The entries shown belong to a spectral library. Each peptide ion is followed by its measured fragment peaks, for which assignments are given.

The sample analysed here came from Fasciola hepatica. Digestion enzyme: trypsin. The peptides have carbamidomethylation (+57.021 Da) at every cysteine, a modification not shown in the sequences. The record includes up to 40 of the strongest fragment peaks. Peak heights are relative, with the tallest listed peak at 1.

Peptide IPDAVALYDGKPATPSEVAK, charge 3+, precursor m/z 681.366
129.1028	0.11 (y1-H2O)
186.1246	0.06
213.0893	0.06
284.1257	0.21 (internal PDA)
326.1710	0.06 (b3)
355.2039	0.07
383.1931	0.14 (internal PDAV)
397.2072	0.07 (b4)
454.2288	0.08 (internal PDAVA)
464.1974	0.08
464.2207	0.07
468.2824	0.07 (a5)
496.2782	0.07 (b5)
567.2994	0.12
567.3235	0.20 (b6)
630.3196	0.09
630.3427	0.18 (y6)
630.3635	0.08
643.6674	0.35 (y19(3+))
730.3586	0.06
731.3923	0.08 (y7)
845.3942	0.10
858.9554	0.10 (y17(2+))
899.4745	1.00
899.4822	0.22 (y9)
899.4980	0.37
899.5226	0.12
916.4469	0.07
916.4763	0.22 (y18(2+))
916.9661	0.14
958.4913	0.10 (b9)
965.0131	0.13 (y19(2+))
1084.5936	0.17 (y11)
1143.5764	0.06
1362.6766	0.15 (y13)
1475.7748	0.09 (y14)
1546.7914	0.21 (y15)
1546.8414	0.10
1645.8829	0.12 (y16)
1928.9717	0.20 (y19)
ID confidence: 0.99

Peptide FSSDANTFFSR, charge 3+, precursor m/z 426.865
120.0862	0.13
235.1109	0.13 (b2)
262.1554	0.10 (y2)
274.1047	0.17 (internal SDA)
291.6513	0.08
391.1176	0.14
409.2009	0.33
409.2228	1.00 (y3)
508.2156	0.13 (b5)
556.2784	0.74 (y4)
599.2736	0.14
617.3760	0.13
622.2155	0.17
657.3437	0.23 (y5)
706.2927	0.18
723.2918	0.17 (b7)
754.3724	0.09 (y6-NH3)
760.7452	0.13
824.4188	0.18 (y7-H2O)
830.4319	0.08
834.3815	0.10
835.3475	0.10
853.3671	0.08
1260.5702	0.65
ID confidence: 0.99

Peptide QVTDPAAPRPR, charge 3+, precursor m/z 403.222
171.1389	0.04
183.1135	0.09
189.0849	0.04
200.1403	0.04 (a2)
211.1057	0.04 (b2-NH3)
217.0815	0.10 (internal TD)
255.4902	0.04
298.6808	0.03
312.1554	0.10 (b3-NH3)
327.5103	0.08
343.8477	0.03
349.8363	0.04
361.8890	0.03
363.1653	0.04
367.8247	0.05
367.8461	0.05
385.8456	0.04
391.5441	0.04
409.1673	0.04
426.1994	0.20 (b4-H2O)
467.2231	0.04
471.2961	0.04
490.7506	0.08
496.2589	0.12
508.2983	0.06 (y4-NH3)
525.3267	0.07 (y4)
595.8199	0.04
596.3359	0.04
667.4007	0.04 (y6)
747.4451	0.03
764.4520	0.95 (y7)
765.4345	0.15
805.3912	0.14
862.4740	0.09
879.4789	0.15 (y8)
973.5061	0.03
980.5304	0.38 (y9)
1106.5385	0.08
1189.6390	1.00
1496.7305	0.07
ID confidence: 0.99